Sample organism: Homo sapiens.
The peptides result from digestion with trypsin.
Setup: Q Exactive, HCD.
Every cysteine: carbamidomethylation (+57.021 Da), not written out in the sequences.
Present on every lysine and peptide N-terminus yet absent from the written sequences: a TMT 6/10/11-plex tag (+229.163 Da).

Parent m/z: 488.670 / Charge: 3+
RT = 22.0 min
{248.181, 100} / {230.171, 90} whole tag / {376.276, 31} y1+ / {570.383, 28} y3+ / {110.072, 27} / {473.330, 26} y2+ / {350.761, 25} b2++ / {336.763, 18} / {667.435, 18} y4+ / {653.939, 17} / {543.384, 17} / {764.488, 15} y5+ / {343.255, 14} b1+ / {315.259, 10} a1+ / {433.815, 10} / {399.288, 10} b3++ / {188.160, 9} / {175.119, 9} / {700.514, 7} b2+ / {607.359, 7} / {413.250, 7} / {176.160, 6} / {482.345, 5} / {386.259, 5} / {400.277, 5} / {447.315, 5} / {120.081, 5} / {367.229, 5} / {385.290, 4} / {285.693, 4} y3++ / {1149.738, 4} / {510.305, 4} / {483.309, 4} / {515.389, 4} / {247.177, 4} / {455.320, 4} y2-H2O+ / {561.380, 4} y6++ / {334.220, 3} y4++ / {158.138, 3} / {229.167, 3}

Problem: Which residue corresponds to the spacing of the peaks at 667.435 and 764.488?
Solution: The gap equals 97.053 and corresponds to proline (P), which has a residue mass of 97.053.

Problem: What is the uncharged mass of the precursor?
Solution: The calculation (m/z − 1.00728) × 3 returns 1462.988 Da.

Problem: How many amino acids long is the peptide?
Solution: 7 residues in total.

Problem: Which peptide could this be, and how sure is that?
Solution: LKPPPPK
Assignment confidence: firm, 99%

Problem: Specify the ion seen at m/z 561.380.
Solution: m/z 561.380 is y6++: the last 6 residues (KPPPPK), charge 2+.

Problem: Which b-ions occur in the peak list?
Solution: b1, b2 and b3.

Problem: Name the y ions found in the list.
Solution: y1, y2, y3, y4, y5 and y6.

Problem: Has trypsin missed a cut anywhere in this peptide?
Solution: None.